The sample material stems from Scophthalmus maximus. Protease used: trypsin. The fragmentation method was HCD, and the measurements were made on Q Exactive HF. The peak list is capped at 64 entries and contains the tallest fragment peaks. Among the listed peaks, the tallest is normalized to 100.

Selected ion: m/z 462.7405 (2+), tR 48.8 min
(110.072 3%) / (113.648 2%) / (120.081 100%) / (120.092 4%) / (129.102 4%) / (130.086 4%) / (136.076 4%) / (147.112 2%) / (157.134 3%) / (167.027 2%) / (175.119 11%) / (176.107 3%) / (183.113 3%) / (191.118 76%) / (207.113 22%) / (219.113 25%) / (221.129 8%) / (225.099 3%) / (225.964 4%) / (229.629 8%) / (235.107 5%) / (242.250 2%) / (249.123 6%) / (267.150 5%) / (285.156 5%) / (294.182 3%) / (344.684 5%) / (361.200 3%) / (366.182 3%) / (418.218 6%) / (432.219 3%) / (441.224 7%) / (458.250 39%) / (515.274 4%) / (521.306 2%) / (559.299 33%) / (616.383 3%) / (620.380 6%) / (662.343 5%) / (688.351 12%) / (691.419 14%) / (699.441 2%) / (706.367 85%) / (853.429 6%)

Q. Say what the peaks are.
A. 120.08 (Imm-F), 175.12 (y1), 191.12 (a2), 219.11 (b2), 221.13 (internal FT-CO), 249.12 (internal FT), 344.68 (y5-H2O(2+)), 361.20 (y2), 366.18 (b3), 418.22 (y6-H2O(2+)), 441.22 (y3-NH3), 458.25 (y3), 559.30 (y4), 688.35 (y5-H2O), 706.37 (y5), 853.43 (y6)

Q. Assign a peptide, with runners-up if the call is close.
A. AFFTPWR, 0.99

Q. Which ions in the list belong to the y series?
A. y1, y2, y3, y4, y5 and y6.

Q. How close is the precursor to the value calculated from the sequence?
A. We calculate m/z 462.7400, so the error is +1.2 ppm.